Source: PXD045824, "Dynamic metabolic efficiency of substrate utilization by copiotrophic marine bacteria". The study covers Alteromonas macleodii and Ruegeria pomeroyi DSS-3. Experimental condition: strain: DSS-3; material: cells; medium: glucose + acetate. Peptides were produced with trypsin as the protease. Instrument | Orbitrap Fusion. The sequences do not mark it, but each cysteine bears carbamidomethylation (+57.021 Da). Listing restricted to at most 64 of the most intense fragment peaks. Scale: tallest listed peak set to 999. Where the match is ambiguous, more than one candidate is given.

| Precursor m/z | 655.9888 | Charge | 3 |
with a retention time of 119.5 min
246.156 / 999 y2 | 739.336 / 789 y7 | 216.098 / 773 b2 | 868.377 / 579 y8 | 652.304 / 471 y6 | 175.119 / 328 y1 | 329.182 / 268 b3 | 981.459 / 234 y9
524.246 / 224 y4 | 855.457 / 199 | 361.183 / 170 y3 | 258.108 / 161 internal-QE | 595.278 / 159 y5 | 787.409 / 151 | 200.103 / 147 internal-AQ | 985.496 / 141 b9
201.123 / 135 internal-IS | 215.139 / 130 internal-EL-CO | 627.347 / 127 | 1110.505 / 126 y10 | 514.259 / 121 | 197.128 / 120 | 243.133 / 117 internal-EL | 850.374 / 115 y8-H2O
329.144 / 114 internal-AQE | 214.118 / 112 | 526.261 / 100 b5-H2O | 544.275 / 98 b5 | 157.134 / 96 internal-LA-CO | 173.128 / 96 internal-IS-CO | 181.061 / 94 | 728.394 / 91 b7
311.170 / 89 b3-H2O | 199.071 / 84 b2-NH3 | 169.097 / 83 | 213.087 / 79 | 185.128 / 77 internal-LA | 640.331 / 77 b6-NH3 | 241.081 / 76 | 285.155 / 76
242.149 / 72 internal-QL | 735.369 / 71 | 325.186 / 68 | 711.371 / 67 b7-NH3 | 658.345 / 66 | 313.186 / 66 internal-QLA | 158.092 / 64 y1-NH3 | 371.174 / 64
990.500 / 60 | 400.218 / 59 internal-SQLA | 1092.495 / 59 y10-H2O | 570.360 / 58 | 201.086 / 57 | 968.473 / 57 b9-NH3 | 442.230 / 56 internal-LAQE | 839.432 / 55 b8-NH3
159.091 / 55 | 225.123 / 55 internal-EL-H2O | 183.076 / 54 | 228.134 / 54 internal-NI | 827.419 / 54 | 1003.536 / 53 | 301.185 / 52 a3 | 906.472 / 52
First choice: TNISQLAQELESGAYDAR
Posterior probability: 99%
Mods: none
Chemical formula: C82H132N24O32
Theoretical neutral mass: 1964.9439 Da
Error: +0.3 ppm
Intensity explained: 80%
Bond coverage: 14 of 17
From protein: OmpA domain protein (SPO0055, Q5LWK2)
Protein positions: 424-441
Precursor neutral mass: 1964.945 Da
Order not fixed by the main ion series: T1-N2, S4-Q5, L6-A7